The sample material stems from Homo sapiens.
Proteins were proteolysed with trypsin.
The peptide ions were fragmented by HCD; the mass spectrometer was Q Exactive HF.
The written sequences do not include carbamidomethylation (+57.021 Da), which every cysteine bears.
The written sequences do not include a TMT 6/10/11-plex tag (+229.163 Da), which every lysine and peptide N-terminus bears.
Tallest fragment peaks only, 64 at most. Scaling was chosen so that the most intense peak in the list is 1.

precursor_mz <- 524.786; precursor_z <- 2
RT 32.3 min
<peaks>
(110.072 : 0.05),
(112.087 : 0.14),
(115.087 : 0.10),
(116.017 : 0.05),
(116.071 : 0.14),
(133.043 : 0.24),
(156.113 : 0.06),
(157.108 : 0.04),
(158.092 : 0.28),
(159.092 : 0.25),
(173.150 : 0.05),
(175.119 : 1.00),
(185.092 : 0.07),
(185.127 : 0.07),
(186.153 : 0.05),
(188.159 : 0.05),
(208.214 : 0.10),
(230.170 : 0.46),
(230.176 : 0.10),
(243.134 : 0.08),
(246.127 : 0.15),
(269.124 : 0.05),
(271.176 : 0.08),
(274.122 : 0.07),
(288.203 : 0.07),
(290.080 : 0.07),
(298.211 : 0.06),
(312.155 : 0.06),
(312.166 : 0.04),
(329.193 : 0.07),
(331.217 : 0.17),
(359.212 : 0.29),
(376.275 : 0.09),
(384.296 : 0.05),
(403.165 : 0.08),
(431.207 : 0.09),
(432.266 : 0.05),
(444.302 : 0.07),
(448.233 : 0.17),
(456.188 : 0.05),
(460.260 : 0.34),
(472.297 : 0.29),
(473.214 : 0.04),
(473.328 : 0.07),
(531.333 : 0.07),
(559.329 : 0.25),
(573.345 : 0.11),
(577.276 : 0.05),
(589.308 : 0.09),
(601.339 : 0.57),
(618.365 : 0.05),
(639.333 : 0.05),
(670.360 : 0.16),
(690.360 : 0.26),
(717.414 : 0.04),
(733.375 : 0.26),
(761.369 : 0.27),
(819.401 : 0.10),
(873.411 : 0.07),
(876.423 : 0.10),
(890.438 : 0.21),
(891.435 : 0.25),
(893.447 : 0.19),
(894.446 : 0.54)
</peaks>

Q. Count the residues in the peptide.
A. Number of residues: 7.

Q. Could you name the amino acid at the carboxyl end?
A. Residue: arginine (R).

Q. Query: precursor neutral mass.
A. Subtract 1.00728 from the m/z and multiply the result by 2: 1047.557 Da.

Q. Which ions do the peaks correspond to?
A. 175.119 is y1; 288.203 is y2; 690.360 is y6; 359.212 is b1; 761.369 is b5; 157.108 is y1-18; 158.092 is y1-17; 271.176 is y2-17; 331.217 is a1; 733.375 is a5; 403.165 is int. MVDG; 112.087 is immonium R-17; 230.170 is tag ion

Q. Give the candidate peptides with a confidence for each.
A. EMVDGLR
Probability correct: 0.98

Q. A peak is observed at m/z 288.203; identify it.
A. The annotation at m/z 288.203 is y2, which stands for the last 2 residues (LR), charge 1+.

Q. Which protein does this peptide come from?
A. MSL complex subunit 3 (MSL3, Q8N5Y2), residues 256 to 262; it is shared, with other genes numbering 1.